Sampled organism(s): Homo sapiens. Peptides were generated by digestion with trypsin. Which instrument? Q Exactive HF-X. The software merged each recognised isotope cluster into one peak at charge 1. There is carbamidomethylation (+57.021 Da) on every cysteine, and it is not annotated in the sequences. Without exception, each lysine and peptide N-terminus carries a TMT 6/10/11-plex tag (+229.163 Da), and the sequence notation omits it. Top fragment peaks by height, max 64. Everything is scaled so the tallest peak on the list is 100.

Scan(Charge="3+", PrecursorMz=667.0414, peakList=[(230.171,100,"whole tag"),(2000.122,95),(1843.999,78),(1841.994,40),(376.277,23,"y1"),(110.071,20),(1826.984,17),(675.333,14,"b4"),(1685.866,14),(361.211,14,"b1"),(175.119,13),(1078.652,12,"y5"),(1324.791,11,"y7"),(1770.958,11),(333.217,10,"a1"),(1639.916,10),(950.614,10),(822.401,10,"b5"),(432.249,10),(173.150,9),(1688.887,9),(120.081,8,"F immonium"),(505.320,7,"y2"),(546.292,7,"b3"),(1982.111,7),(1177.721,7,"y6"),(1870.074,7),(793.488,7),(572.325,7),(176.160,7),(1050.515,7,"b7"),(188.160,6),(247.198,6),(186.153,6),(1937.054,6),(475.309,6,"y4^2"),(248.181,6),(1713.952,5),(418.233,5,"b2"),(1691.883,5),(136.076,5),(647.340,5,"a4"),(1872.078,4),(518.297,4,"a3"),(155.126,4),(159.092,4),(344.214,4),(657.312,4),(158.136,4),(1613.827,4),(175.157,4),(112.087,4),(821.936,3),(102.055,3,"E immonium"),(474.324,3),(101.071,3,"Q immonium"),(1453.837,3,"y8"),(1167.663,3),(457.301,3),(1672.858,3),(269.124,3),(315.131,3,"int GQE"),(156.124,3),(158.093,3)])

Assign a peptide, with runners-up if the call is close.
MGQEFVESKEK
Certainty: 99%

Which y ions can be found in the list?
y1, y2, y4, y5, y6, y7 and y8.

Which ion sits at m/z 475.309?
Peak m/z 475.309 -> y4^2: the last 4 residues (SKEK), charge 2+.

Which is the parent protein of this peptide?
Actin-binding protein WASF2 (WASF2, Q9Y6W5), residues 208 to 218.